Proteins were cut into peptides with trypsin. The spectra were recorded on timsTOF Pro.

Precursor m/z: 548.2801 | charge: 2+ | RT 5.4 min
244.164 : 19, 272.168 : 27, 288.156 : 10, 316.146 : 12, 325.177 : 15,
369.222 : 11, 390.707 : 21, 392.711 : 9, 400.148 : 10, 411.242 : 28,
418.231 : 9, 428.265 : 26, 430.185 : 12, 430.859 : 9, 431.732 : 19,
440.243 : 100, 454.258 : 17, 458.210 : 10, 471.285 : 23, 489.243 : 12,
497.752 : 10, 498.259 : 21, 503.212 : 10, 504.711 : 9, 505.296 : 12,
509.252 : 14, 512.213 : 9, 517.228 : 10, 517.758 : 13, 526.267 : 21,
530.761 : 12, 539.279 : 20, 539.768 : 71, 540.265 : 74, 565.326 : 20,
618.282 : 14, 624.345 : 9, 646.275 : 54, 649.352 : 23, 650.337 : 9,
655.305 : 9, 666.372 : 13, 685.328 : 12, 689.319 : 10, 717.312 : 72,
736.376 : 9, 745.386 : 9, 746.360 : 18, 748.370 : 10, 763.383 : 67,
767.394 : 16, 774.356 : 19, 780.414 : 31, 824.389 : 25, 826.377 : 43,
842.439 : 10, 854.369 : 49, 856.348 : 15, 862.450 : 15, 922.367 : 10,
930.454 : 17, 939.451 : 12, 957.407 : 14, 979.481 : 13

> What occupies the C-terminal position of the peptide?
R, that is, arginine.

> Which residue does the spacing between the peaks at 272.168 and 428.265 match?
Observed 156.097, residue mass 156.101, matched to arginine (R).

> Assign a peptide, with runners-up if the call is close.
TDVNTHRPR
Estimated confidence: confident
Close rivals: none close

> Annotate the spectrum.
y2 = 272.168 | a3 = 288.156 | b3 = 316.146 | y5-NH3++ = 325.177 | y6++ = 390.707 | y3-NH3 = 411.242 | y3 = 428.265 | b4 = 430.185 | y7-NH3++ = 431.732 | y7++ = 440.243 | y8-NH3++ = 489.243 | y8++ = 497.752 | int NTHR = 509.252 | parent-H2O++ = 539.279 | parent-NH3++ = 539.768 | parent-NH3++ isotope = 540.265 | y4 = 565.326 | y5-NH3 = 649.352 | y5 = 666.372 | y6-NH3 = 763.383 | y6 = 780.414 | b7 = 824.389 | y7-NH3 = 862.450